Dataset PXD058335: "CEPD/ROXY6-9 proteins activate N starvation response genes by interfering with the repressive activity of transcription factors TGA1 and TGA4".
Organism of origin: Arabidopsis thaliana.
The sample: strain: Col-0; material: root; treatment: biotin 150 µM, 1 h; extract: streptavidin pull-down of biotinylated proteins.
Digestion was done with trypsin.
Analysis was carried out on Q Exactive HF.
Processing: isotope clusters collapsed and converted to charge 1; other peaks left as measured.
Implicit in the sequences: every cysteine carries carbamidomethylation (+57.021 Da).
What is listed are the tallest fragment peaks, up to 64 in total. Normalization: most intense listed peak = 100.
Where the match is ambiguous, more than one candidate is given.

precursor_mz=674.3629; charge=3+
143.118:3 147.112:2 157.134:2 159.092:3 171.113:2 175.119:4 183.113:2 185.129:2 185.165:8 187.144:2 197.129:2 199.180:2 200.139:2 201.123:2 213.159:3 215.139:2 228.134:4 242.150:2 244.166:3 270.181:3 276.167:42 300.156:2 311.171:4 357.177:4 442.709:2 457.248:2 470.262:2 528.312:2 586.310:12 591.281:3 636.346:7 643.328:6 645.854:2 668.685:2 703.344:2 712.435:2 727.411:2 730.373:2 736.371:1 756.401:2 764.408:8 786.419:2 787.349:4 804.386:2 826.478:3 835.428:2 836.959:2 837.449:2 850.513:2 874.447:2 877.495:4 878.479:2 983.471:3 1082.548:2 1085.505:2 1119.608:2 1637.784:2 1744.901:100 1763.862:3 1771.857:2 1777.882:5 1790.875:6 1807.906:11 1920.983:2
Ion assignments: {"y1+ +K": 147.112, "y2+ +P": 244.166, "y5+ +VNA": 528.312, "y7+ +AI": 712.435, "y8+ +N": 826.478, "b2+ +VT": 201.123, "b7+": 787.349, "b8++ +P": 442.709, "b9+ +V": 983.471, "b10+ +V": 1082.548, "b2-H2O+": 183.113, "prec-NH3+++": 668.685}
Candidate: VTHFCAAPVVLNAIVNAPK (high, 90%)
Mods: only the fixed ones
Formula: C92H149N25O24S
Calculated mass: 2020.0928 Da
Bonds covered: 10 of 18
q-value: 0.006
Observed mass: 2020.067 Da
Residues the ladder does not order: V1-T2, H3-A7, A13-I14, V15-A17